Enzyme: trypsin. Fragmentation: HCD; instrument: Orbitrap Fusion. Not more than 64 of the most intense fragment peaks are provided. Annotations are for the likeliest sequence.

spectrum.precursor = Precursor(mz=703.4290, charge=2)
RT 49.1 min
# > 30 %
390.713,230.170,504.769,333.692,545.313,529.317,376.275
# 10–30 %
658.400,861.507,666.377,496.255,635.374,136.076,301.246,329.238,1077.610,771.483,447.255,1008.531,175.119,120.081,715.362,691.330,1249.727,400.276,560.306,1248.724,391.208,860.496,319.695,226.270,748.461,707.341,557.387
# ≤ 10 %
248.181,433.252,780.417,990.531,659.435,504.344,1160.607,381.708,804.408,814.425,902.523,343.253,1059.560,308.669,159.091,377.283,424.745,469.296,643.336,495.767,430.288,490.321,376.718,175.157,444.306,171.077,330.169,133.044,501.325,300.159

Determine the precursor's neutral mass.
Evaluating 2 × (m/z − 1.00728) gives 1404.843 Da.

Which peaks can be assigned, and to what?
230.170 [whole tag], 301.246 [a1], 329.238 [b1], 330.169 [internal TDI], 376.275 [y1], 430.288 [b2], 504.344 [y2], 545.313 [b3], 635.374 [y3], 658.400 [b4], 748.461 [y4], 771.483 [b5], 902.523 [b6], 1077.610 [y7]

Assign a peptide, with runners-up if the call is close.
* [+229.1629]-VTDIIMQK[+229.1629]: firm